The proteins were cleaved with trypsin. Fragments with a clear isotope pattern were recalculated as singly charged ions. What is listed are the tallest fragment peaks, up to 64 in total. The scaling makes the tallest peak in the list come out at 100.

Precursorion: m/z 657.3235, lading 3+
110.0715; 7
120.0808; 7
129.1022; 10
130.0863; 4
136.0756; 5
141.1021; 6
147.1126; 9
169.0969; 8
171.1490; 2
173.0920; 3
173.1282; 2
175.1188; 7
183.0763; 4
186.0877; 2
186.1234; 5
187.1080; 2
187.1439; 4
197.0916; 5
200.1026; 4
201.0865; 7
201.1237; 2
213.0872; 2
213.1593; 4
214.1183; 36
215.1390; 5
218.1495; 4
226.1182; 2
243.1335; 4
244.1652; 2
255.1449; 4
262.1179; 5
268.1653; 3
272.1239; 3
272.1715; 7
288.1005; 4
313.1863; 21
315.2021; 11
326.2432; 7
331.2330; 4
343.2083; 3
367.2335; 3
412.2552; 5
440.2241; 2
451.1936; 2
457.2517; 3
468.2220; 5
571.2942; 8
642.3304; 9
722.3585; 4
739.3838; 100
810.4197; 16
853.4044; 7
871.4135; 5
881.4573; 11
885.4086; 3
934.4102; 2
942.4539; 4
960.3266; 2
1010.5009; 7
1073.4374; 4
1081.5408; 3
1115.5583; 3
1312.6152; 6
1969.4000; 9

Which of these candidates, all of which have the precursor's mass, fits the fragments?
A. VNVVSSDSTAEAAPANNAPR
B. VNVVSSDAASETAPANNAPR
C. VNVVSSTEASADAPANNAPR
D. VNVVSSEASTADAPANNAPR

VNVVSSDSTAEAAPANNAPR, option A. Matching the b and y ions to the spectrum gives 14 for A, 11 for B, 11 for C and 11 for D.

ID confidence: near certain
Fragment ions:
internal-AP-CO 141.1021
internal-AP 169.0969
internal-TA 173.0920
y1 175.1188
internal-AE-H2O 183.0763
internal-AN 186.0877
a2 186.1234
internal-VS 187.1080
b2-NH3 197.0916
internal-AE 201.0865
b2 214.1183
y2-NH3 255.1449
internal-AEA 272.1239
y2 272.1715
b3 313.1863
y3 343.2083
b4 412.2552
y4-NH3 440.2241
y4 457.2517
internal-PANNA 468.2220
y5 571.2942
y6 642.3304
y7-NH3 722.3585
y7 739.3838
y8 810.4197
b9-H2O 871.4135
y9 881.4573
b10-H2O 942.4539
y10 1010.5009
y11 1081.5408